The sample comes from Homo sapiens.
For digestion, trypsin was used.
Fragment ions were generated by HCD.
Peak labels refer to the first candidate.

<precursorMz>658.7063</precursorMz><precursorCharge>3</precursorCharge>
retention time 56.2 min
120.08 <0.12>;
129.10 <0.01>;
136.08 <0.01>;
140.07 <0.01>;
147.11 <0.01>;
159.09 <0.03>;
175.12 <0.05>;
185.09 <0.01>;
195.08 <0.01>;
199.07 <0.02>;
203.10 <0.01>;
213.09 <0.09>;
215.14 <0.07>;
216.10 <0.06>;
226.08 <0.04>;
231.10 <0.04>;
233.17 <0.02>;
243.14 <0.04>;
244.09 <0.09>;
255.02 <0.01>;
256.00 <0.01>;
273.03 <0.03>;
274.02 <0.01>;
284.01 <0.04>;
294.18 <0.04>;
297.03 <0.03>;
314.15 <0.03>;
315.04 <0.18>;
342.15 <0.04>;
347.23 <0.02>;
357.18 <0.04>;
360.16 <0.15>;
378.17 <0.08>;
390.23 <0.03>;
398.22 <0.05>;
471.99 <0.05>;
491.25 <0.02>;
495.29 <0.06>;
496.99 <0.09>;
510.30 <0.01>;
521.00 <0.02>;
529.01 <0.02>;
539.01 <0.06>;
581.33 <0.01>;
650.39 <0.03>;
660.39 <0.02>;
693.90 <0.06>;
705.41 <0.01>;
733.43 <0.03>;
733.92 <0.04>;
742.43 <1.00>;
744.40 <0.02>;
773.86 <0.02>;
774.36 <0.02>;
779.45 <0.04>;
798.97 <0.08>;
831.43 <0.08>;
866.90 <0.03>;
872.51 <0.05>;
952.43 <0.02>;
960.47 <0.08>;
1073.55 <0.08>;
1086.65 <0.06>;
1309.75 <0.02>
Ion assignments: {"immonium F": 120.08, "y1": 175.12, "internal PS": 185.09, "a2": 203.10, "b2-H2O": 213.09, "b2": 231.10, "b3-H2O": 360.16, "b3": 378.17, "y7++": 390.23, "internal PSGR": 398.22, "b4": 491.25, "y12++": 650.39, "y13++": 693.90, "y14-H2O++": 733.43, "y14-NH3++": 733.92, "y14++": 742.43, "y7": 779.45, "y15++": 798.97, "y16++": 872.51, "y10": 1086.65}
Proposed sequence: ETFLPSGRPPLPGSLLHR
Estimated probability: 0.99
Molecular formula: C90H144N26O24
Calculated mass: 1973.0847 Da
Precursor error: +6.3 ppm
Explained intensity: 55%
Bonds covered: 8 of 17
Protein match: Glutathione hydrolase 7 (GGT7, Q9UJ14)
Protein's organism: Homo sapiens
Measured neutral mass: 1973.097 Da
Order not fixed by the main ion series: E1-T2, G7-R8, P9-L11, P12-H17